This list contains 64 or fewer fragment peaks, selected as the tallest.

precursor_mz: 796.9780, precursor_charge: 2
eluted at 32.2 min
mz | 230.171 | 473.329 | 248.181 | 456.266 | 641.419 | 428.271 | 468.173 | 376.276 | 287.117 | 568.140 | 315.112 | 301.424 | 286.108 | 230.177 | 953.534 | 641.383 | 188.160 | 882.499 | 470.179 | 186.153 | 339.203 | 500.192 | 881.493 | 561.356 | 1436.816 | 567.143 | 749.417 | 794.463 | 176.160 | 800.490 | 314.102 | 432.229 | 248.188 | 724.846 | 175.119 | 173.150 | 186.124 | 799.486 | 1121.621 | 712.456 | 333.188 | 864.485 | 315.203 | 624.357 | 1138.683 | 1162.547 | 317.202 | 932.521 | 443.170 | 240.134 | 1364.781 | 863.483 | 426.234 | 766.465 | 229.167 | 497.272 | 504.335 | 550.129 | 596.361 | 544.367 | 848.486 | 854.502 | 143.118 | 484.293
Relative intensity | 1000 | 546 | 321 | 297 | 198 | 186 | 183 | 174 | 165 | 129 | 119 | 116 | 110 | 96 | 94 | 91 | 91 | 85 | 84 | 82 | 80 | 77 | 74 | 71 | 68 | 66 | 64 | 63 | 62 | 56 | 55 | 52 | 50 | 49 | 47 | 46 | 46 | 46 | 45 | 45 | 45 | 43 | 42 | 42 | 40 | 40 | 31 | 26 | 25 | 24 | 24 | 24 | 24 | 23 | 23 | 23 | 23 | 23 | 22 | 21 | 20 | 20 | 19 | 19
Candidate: (ac)-PEPAK(tmt)SAPAPK(tmt) (prob. 99%)
Error: +4.7 ppm; Matched intensity: 37%; Backbone bonds with an ion: 6 of 10; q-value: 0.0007; Measured neutral mass: 1591.941 Da; Residues whose order the peaks leave open: P1-K5
Peak identities: y(1) 376.276; y(2) 473.329; y(3) 544.367; y(4) 641.419; y(5) 712.456; y(6) 799.486; b(5) 794.463; b(6) 881.493; b(6)-H2O 863.483; a(5) 766.465; whole tag 230.171

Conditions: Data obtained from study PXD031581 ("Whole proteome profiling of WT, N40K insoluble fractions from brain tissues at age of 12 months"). Sample from Mus musculus. Sample details: run type: fraction series; material: hippocampus; time: 12 months of age; extract: RIPA-insoluble fraction (8 M urea, 2% SDS); tmt mix: wild type and N40K transgenic; fraction: 35. Peptides were produced with trypsin as the protease. The instrument in this experiment was Q Exactive HF; ions were fragmented by HCD.